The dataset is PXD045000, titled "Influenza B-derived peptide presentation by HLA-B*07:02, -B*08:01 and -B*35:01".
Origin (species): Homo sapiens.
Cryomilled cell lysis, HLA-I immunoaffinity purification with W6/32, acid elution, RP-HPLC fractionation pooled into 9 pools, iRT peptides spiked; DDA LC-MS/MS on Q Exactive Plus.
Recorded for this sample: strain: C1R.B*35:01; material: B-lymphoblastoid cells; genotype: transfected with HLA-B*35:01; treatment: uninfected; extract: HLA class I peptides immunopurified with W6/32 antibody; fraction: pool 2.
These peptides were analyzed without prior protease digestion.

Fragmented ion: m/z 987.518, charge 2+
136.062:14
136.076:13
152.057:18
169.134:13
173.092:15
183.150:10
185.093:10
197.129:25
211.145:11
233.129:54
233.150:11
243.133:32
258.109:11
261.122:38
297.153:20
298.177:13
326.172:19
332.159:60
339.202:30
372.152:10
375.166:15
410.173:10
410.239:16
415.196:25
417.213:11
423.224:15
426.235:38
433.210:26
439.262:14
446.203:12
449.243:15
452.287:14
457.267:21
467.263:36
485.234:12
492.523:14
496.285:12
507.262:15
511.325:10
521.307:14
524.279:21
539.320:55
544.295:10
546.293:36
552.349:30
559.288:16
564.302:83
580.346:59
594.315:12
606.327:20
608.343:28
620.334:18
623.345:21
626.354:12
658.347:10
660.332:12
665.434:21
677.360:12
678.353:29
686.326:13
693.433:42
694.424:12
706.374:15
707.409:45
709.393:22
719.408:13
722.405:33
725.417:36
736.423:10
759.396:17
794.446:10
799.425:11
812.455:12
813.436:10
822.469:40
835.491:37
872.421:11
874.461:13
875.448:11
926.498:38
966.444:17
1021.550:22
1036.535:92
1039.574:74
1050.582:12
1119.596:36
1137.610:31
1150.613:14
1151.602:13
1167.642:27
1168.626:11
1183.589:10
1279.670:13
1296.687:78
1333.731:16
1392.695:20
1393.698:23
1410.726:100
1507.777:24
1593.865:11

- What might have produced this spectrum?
  SPLQLSVSNLQENPYATL
Conf.: firm
Alternatives: none

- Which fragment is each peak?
  immonium Y (136.076), b2 (185.093), y2 (233.150), b3 (298.177), int PYA (332.159), int PLQ (339.202), int QEN (372.152), int NPY (375.166), b4 (426.235), int PYAT (433.210), int NPYA (446.203), y4-H2O (449.243), int PLQL (452.287), int NLQE (485.234), a5 (511.325), b5-H2O (521.307), b5 (539.320), y5-H2O (546.293), y5 (564.302), b6-H2O (608.343), b6 (626.354), y6-H2O (660.332), y6 (678.353), b7-H2O (707.409), b7 (725.417), b8-H2O (794.446), b8 (812.455), b9 (926.498), b10 (1039.574), b11-NH3 (1150.613), b11 (1167.642), b12-NH3 (1279.670), b12 (1296.687), b13-NH3 (1393.698), b13 (1410.726), b14 (1507.777)

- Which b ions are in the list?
  b2, b3, b4, b5, b6, b7, b8, b9, b10, b11, b12, b13 and b14.